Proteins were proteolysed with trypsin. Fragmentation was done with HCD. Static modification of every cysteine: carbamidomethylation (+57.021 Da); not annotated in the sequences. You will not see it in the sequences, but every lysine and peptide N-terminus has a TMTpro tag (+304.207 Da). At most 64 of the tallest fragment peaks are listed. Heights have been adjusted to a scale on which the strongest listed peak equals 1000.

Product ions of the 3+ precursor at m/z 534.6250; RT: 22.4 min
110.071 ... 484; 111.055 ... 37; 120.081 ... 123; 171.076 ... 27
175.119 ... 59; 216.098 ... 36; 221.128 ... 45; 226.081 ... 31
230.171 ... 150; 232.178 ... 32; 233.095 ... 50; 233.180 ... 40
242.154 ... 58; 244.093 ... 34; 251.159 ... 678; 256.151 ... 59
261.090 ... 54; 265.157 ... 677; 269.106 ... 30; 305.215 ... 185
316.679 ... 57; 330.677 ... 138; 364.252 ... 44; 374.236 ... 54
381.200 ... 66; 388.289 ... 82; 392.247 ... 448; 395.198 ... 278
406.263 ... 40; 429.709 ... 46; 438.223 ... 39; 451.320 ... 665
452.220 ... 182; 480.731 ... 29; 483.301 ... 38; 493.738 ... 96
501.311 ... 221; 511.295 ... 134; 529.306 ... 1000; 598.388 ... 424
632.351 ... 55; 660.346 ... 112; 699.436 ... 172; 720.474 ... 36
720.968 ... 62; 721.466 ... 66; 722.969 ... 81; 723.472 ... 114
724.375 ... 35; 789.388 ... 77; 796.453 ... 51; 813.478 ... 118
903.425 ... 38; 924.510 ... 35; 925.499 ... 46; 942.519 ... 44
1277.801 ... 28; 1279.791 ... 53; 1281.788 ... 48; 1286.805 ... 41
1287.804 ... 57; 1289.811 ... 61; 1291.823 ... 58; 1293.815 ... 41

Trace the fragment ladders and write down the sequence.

Precursor neutral mass is 1600.853 Da (m/z 534.6250, charge state 3+).

y series read C-terminus first; origin at water plus a proton (19.018):
y1 451.320: +432.302 = K(+304.21)
y2 598.388: +147.068 = F
y3 699.436: +101.048 = T
y4 813.478: +114.042 = N
y5 942.519: +129.041 = E
Gap between the last y ion and the whole peptide (MH+): 659.34 = an unassigned stretch

b series | from N-terminus | start H+ (1.007):
b1 392.247: +391.240 = S with the terminal +304.21
b2 529.306: +137.059 = H
b3 660.346: +131.040 = M
b4 789.388: +129.042 = E
b5 903.425: +114.037 = N
MH+ less water exceeds the last b ion by 680.42, corresponding to an unassigned stretch

Answer: the peptide is SHMENTFK, with calculated mass 1600.853 Da.

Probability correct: 99%
Ion assignments:
451.320 y1 +K
598.388 y2 +F
699.436 y3 +T
813.478 y4 +N
942.519 y5 +E
392.247 b1 +S
529.306 b2 +H
265.157 b2^2
660.346 b3 +M
330.677 b3^2
789.388 b4 +E
395.198 b4^2
903.425 b5 +N
452.220 b5^2
796.453 y4-17
924.510 y5-18
925.499 y5-17
511.295 b2-18
256.151 b2-18^2
493.738 b6-18^2
364.252 a1
501.311 a2
632.351 a3
216.098 int(NT)
226.081 int(EN-18)
233.095 int(ME-28)
244.093 int(EN)
261.090 int(ME)
269.106 int(HM)
110.071 Imm-H
120.081 Imm-F
305.215 whole tag